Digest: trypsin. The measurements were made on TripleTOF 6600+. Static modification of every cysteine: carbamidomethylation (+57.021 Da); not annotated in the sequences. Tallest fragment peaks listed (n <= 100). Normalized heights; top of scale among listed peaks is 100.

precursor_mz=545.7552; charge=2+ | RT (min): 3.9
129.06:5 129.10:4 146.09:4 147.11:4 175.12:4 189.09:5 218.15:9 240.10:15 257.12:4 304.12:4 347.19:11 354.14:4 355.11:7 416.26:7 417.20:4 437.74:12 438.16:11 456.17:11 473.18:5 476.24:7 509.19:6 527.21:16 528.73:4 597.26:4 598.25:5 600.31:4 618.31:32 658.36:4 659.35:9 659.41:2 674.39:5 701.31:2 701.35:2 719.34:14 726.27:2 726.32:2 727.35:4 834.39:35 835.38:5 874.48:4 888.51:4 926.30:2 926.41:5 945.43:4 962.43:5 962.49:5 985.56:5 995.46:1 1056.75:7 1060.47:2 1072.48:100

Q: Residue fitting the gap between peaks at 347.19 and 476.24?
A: gap=129.05; residue=glutamate (E); residue mass=129.04

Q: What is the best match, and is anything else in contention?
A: QQDTAAEEAK (confidence 99%)

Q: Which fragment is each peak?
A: y1-H2O = 129.10, y1 = 147.11, b2-NH3 = 240.10, b2 = 257.12, y3 = 347.19, b3-H2O = 354.14, b4-NH3 = 456.17, y4 = 476.24, b5-NH3 = 527.21, b6-H2O = 597.26, b6-NH3 = 598.25, y6 = 618.31, y7-H2O = 701.35, b7-H2O = 726.32, y8 = 834.39, y9-NH3 = 945.43, y9 = 962.43

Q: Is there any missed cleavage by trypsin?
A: There are none.

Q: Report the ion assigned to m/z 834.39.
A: Ion y8 is the peak at m/z 834.39: the last 8 residues (DTAAEEAK), charge 1+.

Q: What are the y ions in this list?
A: y1, y3, y4, y6, y8 and y9.

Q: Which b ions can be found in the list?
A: b2.